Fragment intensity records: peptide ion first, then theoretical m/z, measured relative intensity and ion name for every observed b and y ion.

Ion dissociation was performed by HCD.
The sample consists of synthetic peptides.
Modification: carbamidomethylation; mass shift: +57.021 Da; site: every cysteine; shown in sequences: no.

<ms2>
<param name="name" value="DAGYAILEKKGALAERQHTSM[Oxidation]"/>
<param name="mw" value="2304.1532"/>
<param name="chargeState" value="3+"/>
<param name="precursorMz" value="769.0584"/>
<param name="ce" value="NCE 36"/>
<mz_values>244.093 187.071 478.193 407.156 166.053 253.085 857.949 950.009 736.886 801.407 1216.574 672.838 914.491 975.431 591.277 1344.669 491.192 354.133 904.394 775.352 1095.570 608.791 1088.515 1060.052 701.390 1159.552</mz_values>
<intensity_values>999 703 434 418 333 298 270 235 221 170 156 155 143 123 81 78 74 72 69 59 53 51 51 50 43 42</intensity_values>
<assignment>"b3" "b2" "b5" "b4" "y1" "y2" "y15²⁺" "y17²⁺" "y13²⁺" "y14²⁺" "y11" "y12²⁺" "y16²⁺" "y8" "b6" "y12" "y4" "y3" "y7" "y6" "y20²⁺" "y11²⁺" "y9" "y19²⁺" "b14²⁺" "y10"</assignment>
</ms2>

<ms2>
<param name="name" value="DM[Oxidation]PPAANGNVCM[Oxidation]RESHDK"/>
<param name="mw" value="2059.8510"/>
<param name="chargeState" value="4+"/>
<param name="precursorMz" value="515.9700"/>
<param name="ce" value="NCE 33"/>
<mz_values>589.258 674.790 263.070 528.212 600.270 539.724 731.812 457.175 646.280 262.140 599.249 147.113 567.919 767.330 459.709 486.231 851.375 723.800 399.199 360.122 802.849 770.314 393.174</mz_values>
<intensity_values>999 935 907 861 780 699 603 475 467 460 449 356 315 262 214 193 166 145 130 128 124 108 96</intensity_values>
<assignment>"y9²⁺" "y11²⁺" "b2" "b5" "y16³⁺" "y8²⁺" "y12²⁺" "b4" "y10²⁺" "y2" "b6" "y1" "y15³⁺" "y13²⁺" "y7²⁺" "y4" "y15²⁺" "b13²⁺" "y3" "b3" "y14²⁺" "b8" "y9³⁺"</assignment>
</ms2>

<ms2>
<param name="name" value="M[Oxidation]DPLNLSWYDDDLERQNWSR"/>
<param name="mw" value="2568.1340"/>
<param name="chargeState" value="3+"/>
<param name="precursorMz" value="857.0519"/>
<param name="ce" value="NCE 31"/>
<mz_values>1154.043 935.411 1048.975 991.953 891.895 263.070 798.856 659.810 1105.517 602.297 544.783 700.333 360.122 587.249 175.119 1211.557 717.324 473.206 690.332 1088.560</mz_values>
<intensity_values>999 983 749 589 489 453 330 302 288 261 170 165 136 130 130 119 108 88 69 69</intensity_values>
<assignment>"y18²⁺" "y14²⁺" "y16²⁺" "y15²⁺" "y13²⁺" "b2" "y12²⁺" "y10²⁺" "y17²⁺" "y9²⁺" "y8²⁺" "b6" "b3" "b5" "y1" "y19²⁺" "y11²⁺" "b4" "y5" "y8"</assignment>
</ms2>

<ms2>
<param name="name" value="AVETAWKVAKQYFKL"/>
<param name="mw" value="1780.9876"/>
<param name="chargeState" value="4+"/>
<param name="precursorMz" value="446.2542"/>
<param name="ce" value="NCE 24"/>
<mz_values>537.968 570.991 171.113 741.927 691.403 494.954 655.885 132.102 562.845 570.329 498.797 260.197 698.387 806.448 461.271 407.265 449.263 349.697 437.592 276.166 897.519 413.745 826.482 996.588 786.414 300.155 401.203 472.240 885.483 375.566</mz_values>
<intensity_values>999 395 384 280 266 246 163 129 108 82 70 68 65 58 53 44 40 35 31 31 26 25 18 18 14 13 9 6 6 5</intensity_values>
<assignment>"y13³⁺" "y14³⁺" "b2" "y12²⁺" "y11²⁺" "y12³⁺" "y10²⁺" "y1" "y9²⁺" "y4" "y8²⁺" "y2" "y5" "y13²⁺" "y11³⁺" "y3" "y7²⁺" "y5²⁺" "y10³⁺" "y6³⁺" "y7" "y6²⁺" "y6" "y8" "b7" "b3" "b4" "b5" "b8" "y9³⁺"</assignment>
</ms2>

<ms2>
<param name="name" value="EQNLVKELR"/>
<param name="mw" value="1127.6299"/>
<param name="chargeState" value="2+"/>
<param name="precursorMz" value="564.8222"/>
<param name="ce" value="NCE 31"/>
<mz_values>644.409 545.341 871.536 417.246 757.493 288.203 436.272 175.119 258.108 372.151 500.301 485.235 379.250 841.441 584.304 954.525</mz_values>
<intensity_values>999 992 782 351 350 315 301 229 218 207 140 105 43 39 21 15</intensity_values>
<assignment>"y5" "y4" "y7" "y3" "y6" "y2" "y7²⁺" "y1" "b2" "b3" "y8²⁺" "b4" "y6²⁺" "b7" "b5" "b8"</assignment>
</ms2>

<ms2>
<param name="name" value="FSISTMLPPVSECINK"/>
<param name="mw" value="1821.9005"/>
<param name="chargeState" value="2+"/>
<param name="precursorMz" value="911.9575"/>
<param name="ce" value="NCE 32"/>
<mz_values>1043.519 1156.603 946.466 750.345 534.270 522.263 1388.691 1287.644 1475.723 235.108 663.313 261.156 667.312 348.192 374.240 147.113</mz_values>
<intensity_values>999 116 83 68 48 48 42 40 34 33 24 21 13 10 9 6</intensity_values>
<assignment>"y9" "y10" "y8" "y6" "y4" "y9²⁺" "y12" "y11" "y13" "b2" "y5" "y2" "b6" "b3" "y3" "y1"</assignment>
</ms2>

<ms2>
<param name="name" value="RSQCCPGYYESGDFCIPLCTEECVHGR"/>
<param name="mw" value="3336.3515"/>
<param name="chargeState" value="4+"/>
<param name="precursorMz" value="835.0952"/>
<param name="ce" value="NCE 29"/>
<mz_values>1357.599 679.303 1009.398 846.335 692.260 1018.935 505.203 423.671 175.119 815.860 735.845 1147.462 232.140 987.431 975.419 532.230 1164.988 1301.504 1083.456 369.199 468.268 346.634 372.199 586.734</mz_values>
<intensity_values>999 946 820 600 451 264 247 229 225 221 207 180 174 153 150 143 140 140 137 131 99 95 82 81</intensity_values>
<assignment>"y11" "y11²⁺" "b8" "b7" "b5" "y17²⁺" "b8²⁺" "b7²⁺" "y1" "y13²⁺" "y12²⁺" "y9" "y2" "y8" "y16²⁺" "b4" "y19²⁺" "b10" "y18²⁺" "y3" "y4" "b5²⁺" "b3" "b9²⁺"</assignment>
</ms2>

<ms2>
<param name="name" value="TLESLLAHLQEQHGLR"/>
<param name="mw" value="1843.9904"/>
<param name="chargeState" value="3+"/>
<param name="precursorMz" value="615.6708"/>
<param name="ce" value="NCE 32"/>
<mz_values>815.937 751.415 215.139 559.297 651.357 980.527 594.815 867.443 1117.586 707.899 1188.623 175.119 345.224 739.385 482.283 610.342 288.203 872.479 344.182 490.767 544.298 431.214</mz_values>
<intensity_values>999 510 507 381 326 265 245 233 223 148 127 125 108 105 87 86 70 70 57 42 32 20</intensity_values>
<assignment>"y14²⁺" "y13²⁺" "b2" "y9²⁺" "y11²⁺" "y8" "y10²⁺" "y7" "y9" "y12²⁺" "y10" "y1" "y3" "y6" "y4" "y5" "y2" "y15²⁺" "b3" "y8²⁺" "b5" "b4"</assignment>
</ms2>

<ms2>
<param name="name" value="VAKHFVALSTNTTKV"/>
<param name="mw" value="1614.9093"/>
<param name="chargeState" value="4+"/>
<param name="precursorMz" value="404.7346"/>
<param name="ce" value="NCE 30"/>
<mz_values>377.224 246.181 433.766 448.277 347.229 583.335 118.086 171.113 753.441 562.320 866.525 682.404 477.282 341.705 292.171 527.806 436.267 500.284</mz_values>
<intensity_values>999 961 791 767 676 601 462 423 406 340 262 253 233 198 188 137 130 116</intensity_values>
<assignment>"b7²⁺" "y2" "b8²⁺" "y4" "y3" "b5" "y1" "b2" "b7" "y5" "b8" "b6" "b9²⁺" "b6²⁺" "b5²⁺" "b10²⁺" "b4" "b14³⁺"</assignment>
</ms2>

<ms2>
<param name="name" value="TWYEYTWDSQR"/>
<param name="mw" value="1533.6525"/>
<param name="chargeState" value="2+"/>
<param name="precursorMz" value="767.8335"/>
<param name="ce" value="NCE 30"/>
<mz_values>1247.533 288.134 955.427 1084.469 792.363 390.210 691.316 505.237 451.198 175.119 580.240 303.178 743.304 478.217</mz_values>
<intensity_values>999 759 594 512 409 322 234 136 96 71 52 30 7 5</intensity_values>
<assignment>"y9" "b2" "y7" "y8" "y6" "y3" "y5" "y4" "b3" "y1" "b4" "y2" "b5" "y7²⁺"</assignment>
</ms2>

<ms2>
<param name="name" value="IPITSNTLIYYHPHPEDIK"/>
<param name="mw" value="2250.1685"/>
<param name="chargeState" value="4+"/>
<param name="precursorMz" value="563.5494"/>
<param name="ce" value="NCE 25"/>
<mz_values>706.354 649.812 727.398 260.197 568.280 835.431 471.238 762.896 840.483 713.369 626.351 664.667 147.113 211.144 486.749 433.544 601.319 508.933 512.308 418.219 301.163 324.228 702.362 425.276</mz_values>
<intensity_values>999 591 386 264 147 122 112 111 98 94 92 87 76 75 66 58 53 49 46 35 35 25 24 20</intensity_values>
<assignment>"y11²⁺" "y10²⁺" "b7" "y2" "y9²⁺" "y7" "y11³⁺" "y12²⁺" "b8" "y18³⁺" "b6" "b17³⁺" "y1" "b2" "y8²⁺" "y10³⁺" "y5" "y12³⁺" "b5" "y7²⁺" "y5²⁺" "b3" "b18³⁺" "b4"</assignment>
</ms2>

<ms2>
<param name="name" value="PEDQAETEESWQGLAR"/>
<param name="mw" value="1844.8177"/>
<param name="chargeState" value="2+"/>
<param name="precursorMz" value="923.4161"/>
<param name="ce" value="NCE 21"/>
<mz_values>1176.564 670.268 541.225 946.474 817.432 416.262 1029.401 1075.517 1305.607 342.130 1116.433 246.156 544.320 900.358 1376.644 730.399 771.316 175.119</mz_values>
<intensity_values>999 900 753 722 700 575 524 495 326 275 274 272 266 266 262 238 223 198</intensity_values>
<assignment>"y10" "b6" "b5" "y8" "y7" "y4" "b9" "y9" "y11" "b3" "b10" "y2" "y5" "b8" "y12" "y6" "b7" "y1"</assignment>
</ms2>

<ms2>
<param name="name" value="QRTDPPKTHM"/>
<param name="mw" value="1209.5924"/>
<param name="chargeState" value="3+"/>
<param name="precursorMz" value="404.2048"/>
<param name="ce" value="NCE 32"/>
<mz_values>501.242 613.313 355.686 287.117 388.165 307.160 516.260 150.058 598.294 285.167 386.215 710.365 412.225 531.278 823.442</mz_values>
<intensity_values>999 314 191 163 123 80 79 70 35 33 28 24 20 16 8</intensity_values>
<assignment>"b4" "y5" "y6²⁺" "y2" "y3" "y5²⁺" "y4" "y1" "b5" "b2" "b3" "y6" "b7²⁺" "b9²⁺" "b7"</assignment>
</ms2>